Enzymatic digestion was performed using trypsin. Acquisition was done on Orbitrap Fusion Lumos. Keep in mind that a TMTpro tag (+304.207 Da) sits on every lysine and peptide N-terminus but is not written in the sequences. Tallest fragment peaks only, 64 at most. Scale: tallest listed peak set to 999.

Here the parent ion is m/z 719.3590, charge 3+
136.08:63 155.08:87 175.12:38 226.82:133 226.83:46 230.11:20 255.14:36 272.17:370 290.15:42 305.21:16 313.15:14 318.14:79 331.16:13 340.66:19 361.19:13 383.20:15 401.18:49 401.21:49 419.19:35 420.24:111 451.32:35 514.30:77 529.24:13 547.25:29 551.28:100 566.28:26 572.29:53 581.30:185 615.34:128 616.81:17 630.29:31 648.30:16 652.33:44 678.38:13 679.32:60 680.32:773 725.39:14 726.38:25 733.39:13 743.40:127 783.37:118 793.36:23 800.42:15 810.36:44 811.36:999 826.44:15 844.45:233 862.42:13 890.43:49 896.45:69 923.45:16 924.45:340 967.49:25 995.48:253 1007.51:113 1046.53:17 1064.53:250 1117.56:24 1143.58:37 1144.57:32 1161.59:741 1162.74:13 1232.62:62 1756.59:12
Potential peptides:
1. DMEMLAPGYTQTLEPR [0.99]
Modifications: only the fixed ones; Monoisotopic mass: 2155.0614 Da; Order taken from the database: none
What each peak is:
136.08 63 Y immonium
155.08 87 int. PG
175.12 38 y1
226.82 133 unassigned
226.83 46 unassigned
230.11 20 int. TQ
255.14 36 y2-NH3
272.17 370 y2
290.15 42 unassigned
305.21 16 intact tag
313.15 14 int. TQT-H2O
318.14 79 int. PGY
331.16 13 int. TQT
340.66 19 unassigned
361.19 13 unassigned
383.20 15 y3-H2O
401.18 49 unassigned
401.21 49 y3
419.19 35 int. PGYT
420.24 111 b1
451.32 35 unassigned
514.30 77 y4
529.24 13 unassigned
547.25 29 int. PGYTQ
551.28 100 b2
566.28 26 unassigned
572.29 53 y10-H2O(2+)
581.30 185 y10(2+)
615.34 128 y5
616.81 17 y11(2+)
630.29 31 unassigned
648.30 16 int. PGYTQT
652.33 44 a3
678.38 13 unassigned
679.32 60 unassigned
680.32 773 b3
725.39 14 y6-H2O
726.38 25 y6-NH3
733.39 13 unassigned
743.40 127 y6
783.37 118 a4
793.36 23 b4-H2O
800.42 15 unassigned
810.36 44 unassigned
811.36 999 b4
826.44 15 y7-H2O
844.45 233 y7
862.42 13 unassigned
890.43 49 unassigned
896.45 69 a5
923.45 16 unassigned
924.45 340 b5
967.49 25 a6
995.48 253 b6
1007.51 113 y8
1046.53 17 y9-H2O
1064.53 250 y9
1117.56 24 unassigned
1143.58 37 y10-H2O
1144.57 32 y10-NH3
1161.59 741 y10
1162.74 13 unassigned
1232.62 62 y11
1756.59 12 unassigned